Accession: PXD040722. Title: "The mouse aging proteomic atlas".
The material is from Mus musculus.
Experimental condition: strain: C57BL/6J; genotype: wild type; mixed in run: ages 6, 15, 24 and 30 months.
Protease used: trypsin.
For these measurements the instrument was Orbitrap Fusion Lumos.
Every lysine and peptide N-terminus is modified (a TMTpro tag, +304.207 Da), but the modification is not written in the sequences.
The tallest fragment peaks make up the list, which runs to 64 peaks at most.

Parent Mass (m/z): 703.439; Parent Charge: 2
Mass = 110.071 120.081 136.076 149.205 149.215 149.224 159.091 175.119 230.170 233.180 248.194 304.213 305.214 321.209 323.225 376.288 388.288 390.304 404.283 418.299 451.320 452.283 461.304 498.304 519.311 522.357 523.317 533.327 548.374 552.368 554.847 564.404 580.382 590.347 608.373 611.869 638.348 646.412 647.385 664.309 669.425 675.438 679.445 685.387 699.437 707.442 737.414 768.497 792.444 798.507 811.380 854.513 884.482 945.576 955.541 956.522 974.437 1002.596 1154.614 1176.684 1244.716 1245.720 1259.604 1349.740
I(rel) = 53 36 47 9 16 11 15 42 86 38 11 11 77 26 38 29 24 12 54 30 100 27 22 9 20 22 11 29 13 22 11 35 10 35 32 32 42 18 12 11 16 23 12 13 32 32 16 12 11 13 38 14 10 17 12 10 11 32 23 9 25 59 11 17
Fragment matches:
y1 +K	451.32
y2 +T	552.37
y3 +F	699.44
y4 +V	798.51
y5 +F	945.58
y6 +G	1002.60
b1 +V	404.28
b2 +G	461.30
b3 +F	608.37
b4 +V	707.44
b5 +F	854.51
a1	376.29
a3	580.38
a4	679.45
immonium F	120.08
tag ion	305.21
Best hit: VGFVFTK
Assignment confidence: confident
PTMs: only the fixed ones | Chemical formula: C56[13C]14H110N10[15N]4O15 | Calculated mass: 1404.8626 Da | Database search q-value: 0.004 | From protein: Large ribosomal subunit protein uL10 (Rplp0, P14869) | Species: Mus musculus